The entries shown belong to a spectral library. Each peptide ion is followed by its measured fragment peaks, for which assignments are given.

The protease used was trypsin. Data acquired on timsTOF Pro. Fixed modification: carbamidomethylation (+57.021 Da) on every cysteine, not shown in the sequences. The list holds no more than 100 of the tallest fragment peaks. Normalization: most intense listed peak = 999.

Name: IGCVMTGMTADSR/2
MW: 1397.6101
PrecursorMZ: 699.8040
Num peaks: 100
226.120 62
240.130 118
260.109 75
262.151 62 y2
267.097 115
303.144 99 a3
317.122 63 int GCV
323.205 72
331.138 693 b3
339.191 197
369.165 92 y7++
380.234 66
385.187 64
392.208 183
420.170 128
420.185 75
425.222 72
427.188 58
430.207 84 b4
432.208 80
447.169 81
448.165 85 int GCVM
451.155 66
476.200 60 y9-H2O++
489.226 62
492.188 64 int CVMT
496.269 65
506.700 80
514.286 77
541.204 74
542.229 78
545.294 85
549.257 299 y5
558.718 70
560.201 82
561.251 74 b5
562.242 65
563.278 111
563.790 75
570.266 69
579.741 67
584.220 94
587.281 68
590.287 114
590.735 82
598.214 80
605.324 74
606.254 63 y11-NH3++
616.272 70
624.584 76
625.796 66
630.241 58
634.760 112 y12-NH3++
635.249 107
635.776 57
643.271 60 y12++
644.279 112 b6-H2O
650.281 65
652.288 98
660.224 61
663.232 126
665.020 74
666.324 142
673.786 74
680.290 133 y6
681.310 80
682.755 85
691.272 90
691.303 150 precursor-NH3++
692.346 66
692.363 62
692.736 108
702.266 70
722.317 71
725.369 76
737.321 745 y7
750.265 68
757.417 60
767.322 73
774.364 68
808.386 66
826.475 95
833.454 73
838.359 595 y8
853.308 70
880.364 79
908.375 58
945.389 179
956.462 73
969.401 999 y9
969.428 84
1040.453 61
1042.476 88
1058.529 83
1068.479 205 y10
1069.470 227
1075.437 69
1089.508 66
1285.517 77 y12
1286.535 80
P(correct): 99%

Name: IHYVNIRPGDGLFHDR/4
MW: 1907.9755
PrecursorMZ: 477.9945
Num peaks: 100
226.110 217
243.128 190
251.147 313 b2
284.028 195
290.143 673 y2
327.200 216
328.639 201
335.157 288
344.073 225
350.112 324
355.658 201
363.067 210
366.699 260
371.132 247
377.136 247
378.715 282
382.095 249
384.095 525
384.236 291
386.133 262
392.162 217
394.098 230
396.187 350
400.160 459
409.175 444
412.212 225
427.201 949 y3
429.132 310
432.573 343
439.110 562
450.156 190
472.236 356
483.297 240
486.109 190
490.257 238
490.296 195
496.504 396
504.293 280
507.235 195 y9++
513.130 199
517.141 299
521.157 214
521.296 308
526.758 192
528.271 254
528.785 214
529.273 302
531.275 205
546.287 374
555.273 195
556.277 208
568.287 264
574.269 636 y4
580.809 197
594.805 197
597.816 201
599.709 201
599.967 249
611.817 190 b11++
620.802 258
621.319 234
627.086 232
634.293 251
646.358 407
653.327 878
661.331 206
664.292 229
672.329 225
674.337 234
681.412 291
682.322 197
683.330 234
694.219 219
698.854 267 y12++
710.355 297
712.337 247
727.368 324
744.369 610 y6
745.362 280
748.381 949 y13++
748.898 380
752.398 577
754.397 317
761.399 203
767.212 192
770.857 304
778.409 206
800.432 304
809.418 356
830.412 260
890.479 205
915.455 999
916.416 197 y8
970.508 212
972.503 192
1013.466 361 y9
1040.525 238
1057.553 311
1084.569 210
1085.562 221
P(correct): 99%